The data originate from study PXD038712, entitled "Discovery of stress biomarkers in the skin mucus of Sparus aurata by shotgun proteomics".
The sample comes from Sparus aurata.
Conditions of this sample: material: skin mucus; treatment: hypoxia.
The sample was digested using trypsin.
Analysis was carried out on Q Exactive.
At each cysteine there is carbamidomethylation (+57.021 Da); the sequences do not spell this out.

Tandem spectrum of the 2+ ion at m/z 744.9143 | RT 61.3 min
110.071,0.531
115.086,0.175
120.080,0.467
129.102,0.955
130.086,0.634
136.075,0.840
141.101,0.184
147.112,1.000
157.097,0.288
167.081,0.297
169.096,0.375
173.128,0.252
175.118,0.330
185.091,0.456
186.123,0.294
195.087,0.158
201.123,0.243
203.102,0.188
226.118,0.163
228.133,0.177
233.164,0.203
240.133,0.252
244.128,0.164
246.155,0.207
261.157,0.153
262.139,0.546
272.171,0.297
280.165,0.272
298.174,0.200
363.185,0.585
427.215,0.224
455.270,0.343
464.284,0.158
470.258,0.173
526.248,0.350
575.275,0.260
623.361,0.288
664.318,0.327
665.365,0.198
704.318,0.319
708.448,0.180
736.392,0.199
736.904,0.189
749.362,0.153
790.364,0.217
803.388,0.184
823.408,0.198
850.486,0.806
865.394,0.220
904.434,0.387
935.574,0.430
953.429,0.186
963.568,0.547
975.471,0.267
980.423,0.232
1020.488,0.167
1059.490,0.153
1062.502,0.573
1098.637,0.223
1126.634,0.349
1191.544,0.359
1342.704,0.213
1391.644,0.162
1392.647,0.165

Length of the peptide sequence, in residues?
The peptide has 13 residues.

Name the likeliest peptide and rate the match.
RLGQPAINIYTDK, probability 99%

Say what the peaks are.
147.112 -> y1, 262.139 -> y2, 363.185 -> y3, 526.248 -> y4, 455.270 -> b4, 623.361 -> b6, 850.486 -> b8, 963.568 -> b9, 1126.634 -> b10, 1342.704 -> b12, 129.102 -> y1-H2O, 130.086 -> y1-NH3, 244.128 -> y2-H2O, 935.574 -> a9, 1098.637 -> a10, 736.392 -> prec-NH3²⁺, 136.075 -> Y immonium

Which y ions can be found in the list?
y1, y2, y3 and y4.

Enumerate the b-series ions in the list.
b4, b6, b8, b9, b10 and b12.

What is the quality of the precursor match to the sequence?
Taking 744.9121 as the calculated m/z, the error equals +3.0 ppm.

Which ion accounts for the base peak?
At m/z 147.112: y1, corresponding to the last residue (K), charge 1+.